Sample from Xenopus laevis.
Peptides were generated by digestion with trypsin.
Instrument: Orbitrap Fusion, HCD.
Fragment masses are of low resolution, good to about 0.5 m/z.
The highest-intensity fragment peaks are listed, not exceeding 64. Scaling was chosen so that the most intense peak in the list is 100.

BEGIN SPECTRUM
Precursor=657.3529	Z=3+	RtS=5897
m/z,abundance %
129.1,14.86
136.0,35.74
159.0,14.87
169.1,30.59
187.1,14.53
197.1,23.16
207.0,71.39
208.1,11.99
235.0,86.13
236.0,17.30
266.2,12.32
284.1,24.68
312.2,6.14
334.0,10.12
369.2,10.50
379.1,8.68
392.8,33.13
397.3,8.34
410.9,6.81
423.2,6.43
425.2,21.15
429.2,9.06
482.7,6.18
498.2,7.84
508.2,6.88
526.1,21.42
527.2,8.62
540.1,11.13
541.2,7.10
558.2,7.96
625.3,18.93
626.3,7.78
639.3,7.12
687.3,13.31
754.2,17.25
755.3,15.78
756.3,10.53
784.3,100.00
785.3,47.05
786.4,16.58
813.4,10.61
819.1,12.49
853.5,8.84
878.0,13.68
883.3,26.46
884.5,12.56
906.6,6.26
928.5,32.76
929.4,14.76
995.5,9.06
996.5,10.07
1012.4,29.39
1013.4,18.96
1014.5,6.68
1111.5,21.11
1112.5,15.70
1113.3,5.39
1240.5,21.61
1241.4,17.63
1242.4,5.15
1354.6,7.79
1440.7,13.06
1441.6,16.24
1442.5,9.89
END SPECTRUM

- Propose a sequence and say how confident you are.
  AYVPVSIEVEVPFDLHR, 99%

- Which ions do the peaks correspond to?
  y2+ 312.2, y3+ 425.2, y4+ 540.1, y5+ 687.3, y6+ 784.3, y6++ 392.8, y7+ 883.3, y8+ 1012.4, y9+ 1111.5, y10+ 1240.5, y12+ 1440.7, y14++ 819.1, b2+ 235.0, b3+ 334.0, a2+ 207.0, imm. Y 136.0, y6+ iso1 785.3, y7+ iso1 884.5, y8+ iso1 1013.4, y9+ iso1 1112.5, y10+ iso1 1241.4